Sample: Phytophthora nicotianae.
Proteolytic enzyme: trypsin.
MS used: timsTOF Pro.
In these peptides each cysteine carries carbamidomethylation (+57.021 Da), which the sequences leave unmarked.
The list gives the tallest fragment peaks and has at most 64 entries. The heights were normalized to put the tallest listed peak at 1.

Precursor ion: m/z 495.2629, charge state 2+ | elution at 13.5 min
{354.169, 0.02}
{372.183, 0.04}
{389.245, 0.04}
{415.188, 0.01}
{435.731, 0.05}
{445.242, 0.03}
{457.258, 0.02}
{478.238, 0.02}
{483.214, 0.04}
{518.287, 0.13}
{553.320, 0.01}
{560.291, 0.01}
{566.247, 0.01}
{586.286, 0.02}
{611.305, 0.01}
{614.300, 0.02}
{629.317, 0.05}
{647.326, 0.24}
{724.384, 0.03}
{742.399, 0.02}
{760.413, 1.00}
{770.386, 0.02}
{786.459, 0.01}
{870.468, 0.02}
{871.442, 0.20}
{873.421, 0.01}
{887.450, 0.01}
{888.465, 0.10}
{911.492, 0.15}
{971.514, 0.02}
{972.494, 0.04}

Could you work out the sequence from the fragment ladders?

At charge 2+, a precursor m/z of 495.2629 gives a neutral mass of 988.511 Da.

y series, read from the C-terminus, starting from water plus a proton (19.018):
y 389.245: +370.227 = an open gap
y 518.287: +129.042 = E
y 647.326: +129.039 = E
y 760.413: +113.087 = L/I
y 888.465: +128.052 = Q
Delta (MH+ - last y): 101.05 = T

Result: TQLEE(370.227 Da), incomplete where a mass is shown. Any L could be I.

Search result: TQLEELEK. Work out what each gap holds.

LEK accounts for the 370.227 gap (calc. 370.222).
Total: 988.508 Da calculated, 988.511 Da from the precursor.

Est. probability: 99%
Interpreted peaks: 760.413: y6, 647.326: y5, 871.442: y7-NH3, 518.287: y4, 888.465: y7, 629.317: y5-H2O, 435.731: y7-H2O++, 389.245: y3, 870.468: y7-H2O, 742.399: y6-H2O